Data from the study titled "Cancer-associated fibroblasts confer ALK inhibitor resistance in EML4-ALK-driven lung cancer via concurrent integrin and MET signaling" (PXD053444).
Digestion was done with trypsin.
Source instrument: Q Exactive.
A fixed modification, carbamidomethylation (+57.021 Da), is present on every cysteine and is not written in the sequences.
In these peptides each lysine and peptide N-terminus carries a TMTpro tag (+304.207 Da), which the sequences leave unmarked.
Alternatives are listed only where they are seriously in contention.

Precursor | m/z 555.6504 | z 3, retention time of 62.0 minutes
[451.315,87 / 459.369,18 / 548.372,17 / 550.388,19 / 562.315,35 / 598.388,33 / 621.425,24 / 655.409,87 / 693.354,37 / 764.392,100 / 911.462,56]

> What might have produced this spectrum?
EQMAFVGFK
P(correct): 0.99

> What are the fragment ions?
451.32 → y1
598.39 → y2
655.41 → y3
562.32 → b2
693.35 → b3
764.39 → b4
911.46 → b5

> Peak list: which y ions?
y1, y2 and y3.

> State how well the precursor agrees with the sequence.
The expected m/z is 555.6490, making the error +2.4 ppm.

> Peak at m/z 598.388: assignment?
For m/z 598.388, the assignment is y2: the last 2 residues (FK), charge 1+.